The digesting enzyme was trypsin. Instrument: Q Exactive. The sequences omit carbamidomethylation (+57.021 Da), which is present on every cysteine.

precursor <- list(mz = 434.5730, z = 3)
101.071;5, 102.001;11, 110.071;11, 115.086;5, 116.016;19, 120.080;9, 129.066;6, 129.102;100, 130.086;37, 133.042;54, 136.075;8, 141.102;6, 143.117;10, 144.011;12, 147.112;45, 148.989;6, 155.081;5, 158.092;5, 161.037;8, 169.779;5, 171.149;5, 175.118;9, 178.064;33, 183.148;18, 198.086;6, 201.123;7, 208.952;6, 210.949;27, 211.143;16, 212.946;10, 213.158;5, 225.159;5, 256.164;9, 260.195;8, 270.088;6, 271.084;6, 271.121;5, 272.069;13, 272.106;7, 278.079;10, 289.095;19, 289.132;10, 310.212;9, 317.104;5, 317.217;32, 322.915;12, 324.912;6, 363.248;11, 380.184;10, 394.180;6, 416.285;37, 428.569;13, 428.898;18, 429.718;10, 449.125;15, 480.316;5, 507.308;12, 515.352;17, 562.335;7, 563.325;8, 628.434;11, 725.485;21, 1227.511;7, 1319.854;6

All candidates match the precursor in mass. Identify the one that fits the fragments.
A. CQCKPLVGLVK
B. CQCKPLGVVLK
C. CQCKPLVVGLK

CQCKPLVVGLK, labeled C. Matched b and y ion counts: 10 for A, 10 for B and 12 for C.

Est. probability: 0.99
Ions assigned:
  129.102 y1-H2O
  133.042 a1
  147.112 y1
  130.086 y1-NH3
  416.285 y4
  317.217 y3
  725.485 y7
  289.095 b2
  428.898 precursor-NH3+++
  183.148 internal PL-CO
  515.352 y5
  211.143 internal PL
  449.125 b3
  272.069 b2-NH3
  428.569 precursor-H2O+++
  507.308 y9++
  363.248 y7++
  628.434 y6
  289.132 internal CK
  256.164 internal VVG
  310.212 internal PLV
  260.195 y2
  394.180 b6++
  271.084 b2-H2O
  213.158 internal LV
  101.071 imm. Q